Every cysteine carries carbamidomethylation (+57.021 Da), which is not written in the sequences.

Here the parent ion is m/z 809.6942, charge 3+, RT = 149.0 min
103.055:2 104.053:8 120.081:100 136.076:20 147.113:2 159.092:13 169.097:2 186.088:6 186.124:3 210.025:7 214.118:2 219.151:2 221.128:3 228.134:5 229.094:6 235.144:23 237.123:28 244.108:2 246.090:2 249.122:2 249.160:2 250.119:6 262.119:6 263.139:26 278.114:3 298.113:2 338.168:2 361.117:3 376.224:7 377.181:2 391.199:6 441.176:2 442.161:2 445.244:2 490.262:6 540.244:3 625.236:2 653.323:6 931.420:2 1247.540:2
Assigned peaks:
* 237.123 = y(2) +FA
* 338.168 = y(3) +T
* 263.139 = b(2) +VY
* 376.224 = b(3) +I
* 490.262 = b(4) +N
* 653.323 = b(5) +Y
* 931.420 = b(7) +YD
* 1247.540 = b(10) +MNA
* 235.144 = a(2)
* 186.088 = int. NA
* 186.124 = int. NV-28
* 214.118 = int. NV
* 221.128 = int. TF-28
* 228.134 = int. IN
* 229.094 = int. NN
* 244.108 = int. GW
* 246.090 = int. MN
* 249.122 = int. TF
* 250.119 = int. NY-28
* 278.114 = int. NY
* 361.117 = int. DMN
* 391.199 = int. YIN
* 441.176 = int. NYY
* 442.161 = int. YYD
* 104.053 = immonium M
* 120.081 = immonium F
* 136.076 = immonium Y
* 159.092 = immonium W
Proposed sequence: VYINYYDMNAANVGWNNSTFA 90%
PTMs: none
Precursor error: -1.2 ppm
Share of listed intensity explained: 90%
Backbone bonds with an ion: 8 of 20
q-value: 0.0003
Protein match: Macrophage migration inhibitory factor (MIF, P14174)
Position in protein: 95-115
Measured neutral mass: 2426.061 Da
Order not shown by the fragments: V1-Y2, Y6-D7, M8-A10, A11-S18, F20-A21

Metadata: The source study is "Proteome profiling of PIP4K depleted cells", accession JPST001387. Sample species: Homo sapiens. Conditions of this sample: strain: U2OS; material: cells. The enzyme used for digestion was trypsin. Mass spectrometer: Q Exactive.